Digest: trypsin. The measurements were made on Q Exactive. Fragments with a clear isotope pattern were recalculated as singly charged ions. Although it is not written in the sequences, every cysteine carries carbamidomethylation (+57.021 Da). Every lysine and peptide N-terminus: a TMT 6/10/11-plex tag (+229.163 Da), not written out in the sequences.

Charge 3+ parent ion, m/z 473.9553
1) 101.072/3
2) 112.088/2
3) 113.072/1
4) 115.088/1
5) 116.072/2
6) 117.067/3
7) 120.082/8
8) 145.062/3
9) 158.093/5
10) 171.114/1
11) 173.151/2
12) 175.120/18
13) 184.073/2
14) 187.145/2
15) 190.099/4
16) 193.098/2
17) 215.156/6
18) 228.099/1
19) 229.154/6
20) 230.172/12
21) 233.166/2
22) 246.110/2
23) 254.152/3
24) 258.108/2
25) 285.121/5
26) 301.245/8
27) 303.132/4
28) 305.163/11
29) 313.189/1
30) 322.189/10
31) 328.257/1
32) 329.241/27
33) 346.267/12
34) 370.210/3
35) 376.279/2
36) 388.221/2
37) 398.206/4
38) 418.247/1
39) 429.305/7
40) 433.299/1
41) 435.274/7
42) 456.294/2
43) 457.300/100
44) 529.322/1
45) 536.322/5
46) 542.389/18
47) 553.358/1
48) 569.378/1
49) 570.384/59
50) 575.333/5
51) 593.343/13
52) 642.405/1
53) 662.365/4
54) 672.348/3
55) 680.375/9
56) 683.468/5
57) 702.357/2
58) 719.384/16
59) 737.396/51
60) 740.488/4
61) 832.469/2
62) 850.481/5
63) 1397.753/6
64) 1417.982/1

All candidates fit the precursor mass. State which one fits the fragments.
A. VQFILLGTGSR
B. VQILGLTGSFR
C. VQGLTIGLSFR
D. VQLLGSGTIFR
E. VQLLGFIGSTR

It's D: VQLLGSGTIFR.

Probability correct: 99%
Peak annotations:
457.30	b2
570.38	b3
737.40	y7
329.24	b1
542.39	a3
175.12	y1
719.38	y7-H2O
593.34	y5
230.17	whole tag
305.16	y2-NH3
322.19	y2
680.38	y6
301.25	a1
120.08	imm F
435.27	y3
429.31	a2
575.33	y5-H2O
536.32	y4
158.09	y1-NH3
850.48	y8
683.47	b4
662.37	y6-H2O
740.49	b5
303.13	GSGT internal
145.06	GS internal
117.07	GS-CO internal
101.07	imm Q
832.47	y8-H2O
112.09	imm R-NH3
246.11	SGT internal
553.36	b3-NH3
228.10	SGT-H2O internal
418.25	y3-NH3
171.11	LG internal